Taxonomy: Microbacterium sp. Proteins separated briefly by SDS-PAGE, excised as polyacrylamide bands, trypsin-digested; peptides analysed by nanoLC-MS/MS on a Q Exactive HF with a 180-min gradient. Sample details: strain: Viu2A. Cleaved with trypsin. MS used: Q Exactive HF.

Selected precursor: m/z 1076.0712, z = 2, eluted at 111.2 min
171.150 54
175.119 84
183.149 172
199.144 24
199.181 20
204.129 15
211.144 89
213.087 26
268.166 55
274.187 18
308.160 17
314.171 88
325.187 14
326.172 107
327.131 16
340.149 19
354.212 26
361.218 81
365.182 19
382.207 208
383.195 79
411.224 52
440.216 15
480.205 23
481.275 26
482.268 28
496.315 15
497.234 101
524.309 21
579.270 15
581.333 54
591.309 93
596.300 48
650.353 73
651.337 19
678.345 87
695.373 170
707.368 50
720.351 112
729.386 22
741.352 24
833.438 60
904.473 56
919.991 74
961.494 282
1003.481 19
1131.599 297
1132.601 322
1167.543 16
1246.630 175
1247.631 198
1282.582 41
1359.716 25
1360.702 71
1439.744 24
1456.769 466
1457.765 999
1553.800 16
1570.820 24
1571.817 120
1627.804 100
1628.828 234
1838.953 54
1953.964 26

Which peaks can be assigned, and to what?
175.119 y1; 274.187 y2; 361.218 y3; 591.309 y5; 720.351 y6; 833.438 y7; 904.473 y8; 961.494 y9; 1131.599 y11; 1246.630 y12; 1359.716 y13; 1456.769 y14; 1570.820 y15; 199.144 b2; 314.171 b3; 411.224 b4; 524.309 b5; 581.333 b6; 695.373 b7; 1439.744 y14-NH3; 1553.800 y15-NH3; 678.345 b7-NH3; 171.150 a2; 496.315 a5; 183.149 PL-CO internal; 211.144 PL internal; 213.087 DP internal; 268.166 PLG internal; 325.187 NPI internal; 326.172 DPL internal; 382.207 PLGN internal; 383.195 DPLG internal; 440.216 NPID internal; 1132.601 y11 13C; 1247.631 y12 13C

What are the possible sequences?
#1 VVDPLGNPIDGLGAIETESVR - near certain, 99%